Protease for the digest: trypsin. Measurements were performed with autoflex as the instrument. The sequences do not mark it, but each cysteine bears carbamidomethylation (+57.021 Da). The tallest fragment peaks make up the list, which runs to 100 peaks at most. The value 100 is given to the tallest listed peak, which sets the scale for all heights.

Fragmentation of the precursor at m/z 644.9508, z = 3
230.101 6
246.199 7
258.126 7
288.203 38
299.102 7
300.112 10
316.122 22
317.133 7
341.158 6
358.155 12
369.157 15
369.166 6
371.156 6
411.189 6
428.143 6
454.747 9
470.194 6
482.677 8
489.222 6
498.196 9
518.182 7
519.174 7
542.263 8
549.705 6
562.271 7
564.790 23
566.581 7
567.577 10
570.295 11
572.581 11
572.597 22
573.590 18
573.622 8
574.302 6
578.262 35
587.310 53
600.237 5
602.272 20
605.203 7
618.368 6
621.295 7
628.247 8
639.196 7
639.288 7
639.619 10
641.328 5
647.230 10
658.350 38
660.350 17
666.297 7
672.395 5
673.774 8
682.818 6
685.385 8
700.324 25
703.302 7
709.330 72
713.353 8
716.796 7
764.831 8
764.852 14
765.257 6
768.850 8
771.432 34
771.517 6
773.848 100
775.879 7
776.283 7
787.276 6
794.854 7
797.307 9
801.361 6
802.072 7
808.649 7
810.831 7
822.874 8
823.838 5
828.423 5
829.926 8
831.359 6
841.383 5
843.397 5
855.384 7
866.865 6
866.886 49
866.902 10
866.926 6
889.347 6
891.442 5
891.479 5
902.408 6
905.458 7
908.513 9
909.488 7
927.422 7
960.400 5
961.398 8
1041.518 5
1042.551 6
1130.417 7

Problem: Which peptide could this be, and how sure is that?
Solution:
#1 EAWEECGYHLAPSDLR (prob. 0.99)

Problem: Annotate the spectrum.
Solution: y13++ at 773.848 | y12++ at 709.330 | y5 at 587.310 | y14++ at 866.886 | y2 at 288.203 | y6 at 658.350 | y14+++ at 578.262 | y7 at 771.432 | y12-H2O++ at 700.324 | y10++ at 564.790 | b3-H2O at 369.157 | y13-H2O++ at 764.852 | b4-H2O at 498.196 | y8++ at 454.747 | b11++ at 673.774 | internal-WEEC at 605.203 | internal-CGYH at 518.182 | internal-APSD at 371.156 | y15++ at 902.408 | b6-H2O at 787.276 | y6-NH3 at 641.328